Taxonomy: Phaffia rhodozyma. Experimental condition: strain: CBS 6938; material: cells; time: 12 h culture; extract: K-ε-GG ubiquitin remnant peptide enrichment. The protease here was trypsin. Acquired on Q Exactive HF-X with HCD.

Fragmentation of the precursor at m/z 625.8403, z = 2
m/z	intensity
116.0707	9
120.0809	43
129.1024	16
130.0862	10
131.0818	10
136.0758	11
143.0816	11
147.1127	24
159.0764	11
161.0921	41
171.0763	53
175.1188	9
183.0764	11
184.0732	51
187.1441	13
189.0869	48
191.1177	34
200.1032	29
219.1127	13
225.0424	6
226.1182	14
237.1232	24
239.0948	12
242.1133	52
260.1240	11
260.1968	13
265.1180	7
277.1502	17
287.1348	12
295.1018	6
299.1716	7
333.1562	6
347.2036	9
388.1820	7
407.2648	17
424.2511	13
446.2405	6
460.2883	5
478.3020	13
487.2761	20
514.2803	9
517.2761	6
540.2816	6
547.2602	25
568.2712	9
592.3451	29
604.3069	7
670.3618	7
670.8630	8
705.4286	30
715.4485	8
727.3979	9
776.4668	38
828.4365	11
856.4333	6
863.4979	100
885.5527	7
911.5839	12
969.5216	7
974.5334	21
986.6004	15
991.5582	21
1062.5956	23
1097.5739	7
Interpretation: TSAQSALNAFIK
Confidence: secure, 99%
Not ruled out: none found
Chemical formula: C55H91N15O18
Error: -0.5 ppm
Intensity explained: 67%
Cleavages seen: 10 of 11
Source protein: Mrna export factor elf1 (A0A0F7SXJ0)
Species: Phaffia rhodozyma
Precursor neutral mass: 1249.666 Da
Identified fragments: y8+ at 863.4979, b2-H2O+ at 171.0763, b3-H2O+ at 242.1133, b2+ at 189.0869, immonium F at 120.0809, a2+ at 161.0921, y7+ at 776.4668, int. AF-CO at 191.1177, y6+ at 705.4286, int. AQ at 200.1032, y5+ at 592.3451, y1+ at 147.1127, y10+ at 1062.5956, y9-NH3+ at 974.5334, y9+ at 991.5582, y9-H2O++ at 487.2761, y3+ at 407.2648, y1-H2O+ at 129.1024, y2+ at 260.1968, y4+ at 478.3020, int. AF at 219.1127, int. SAQ at 287.1348, int. SA at 159.0764, b3+ at 260.1240, y1-NH3+ at 130.0862, int. SA-CO at 131.0818, b4+ at 388.1820, int. ALN at 299.1716, int. NAF at 333.1562, int. LNAF at 446.2405, y4-H2O+ at 460.2883